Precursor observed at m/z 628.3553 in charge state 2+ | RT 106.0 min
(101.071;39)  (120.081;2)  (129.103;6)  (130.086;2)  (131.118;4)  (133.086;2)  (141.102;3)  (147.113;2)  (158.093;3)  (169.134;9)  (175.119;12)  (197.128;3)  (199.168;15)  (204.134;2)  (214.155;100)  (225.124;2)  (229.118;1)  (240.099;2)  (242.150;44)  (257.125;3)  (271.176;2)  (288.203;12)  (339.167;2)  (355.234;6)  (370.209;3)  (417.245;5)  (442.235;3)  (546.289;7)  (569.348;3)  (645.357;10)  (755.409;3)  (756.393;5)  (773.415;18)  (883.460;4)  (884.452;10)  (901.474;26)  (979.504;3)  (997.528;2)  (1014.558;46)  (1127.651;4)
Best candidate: [+57.0215]-ALLQQVEELR (confidence 0.80); something unlisted (confidence 0.20)
Interpreted peaks: y1 (175.119), y2 (288.203), y3 (417.245), y4 (546.289), y5 (645.357), y6 (773.415), y7 (901.474), y8 (1014.558), y9 (1127.651), b2 (242.150), b3 (355.234), y1-NH3 (158.093), y2-NH3 (271.176), y6-H2O (755.409), y6-NH3 (756.393), y7-H2O (883.460), y7-NH3 (884.452), y7-H2O^2 (442.235), y8-NH3 (997.528), a1 (101.071), a2 (214.155), int VE (229.118), int QQ (257.125), int LQQ (370.209)

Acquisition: The sample was taken from Canis lupus familiaris. Conditions of this sample: material: serum; extract: SCX elution 100 mM NH4HCO3. Protease: trypsin. Instrument used: Q Exactive.